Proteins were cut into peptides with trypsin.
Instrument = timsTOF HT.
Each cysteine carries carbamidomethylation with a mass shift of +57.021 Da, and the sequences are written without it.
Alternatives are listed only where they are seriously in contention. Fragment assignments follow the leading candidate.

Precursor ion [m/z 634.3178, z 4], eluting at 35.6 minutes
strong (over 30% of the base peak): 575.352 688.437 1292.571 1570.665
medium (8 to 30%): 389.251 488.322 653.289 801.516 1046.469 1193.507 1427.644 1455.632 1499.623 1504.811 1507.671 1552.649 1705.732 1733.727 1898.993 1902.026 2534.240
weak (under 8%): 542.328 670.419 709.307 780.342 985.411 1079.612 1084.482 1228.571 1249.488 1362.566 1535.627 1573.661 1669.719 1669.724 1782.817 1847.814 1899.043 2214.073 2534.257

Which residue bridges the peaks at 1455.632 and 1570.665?
Observed 115.033, residue mass 115.027, matched to aspartate (D).

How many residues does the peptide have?
It has 21 residues.

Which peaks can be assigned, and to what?
mz,ion
389.251,y3
488.322,y4
575.352,y5
688.437,y6
801.516,y7
1079.612,y9
653.289,b6
1046.469,b9
1193.507,b10
1292.571,b11
1455.632,b12
1570.665,b13
1733.727,b14
670.419,y6-18
1228.571,b11-64
1552.649,b13-18
1669.724,b14-64
1782.817,b15-64
1427.644,a12
1705.732,a14
2534.240,prec

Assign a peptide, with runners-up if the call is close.
AHLTDDQHQM[Oxidation]VYDYLISVNKK (prob. 0.99)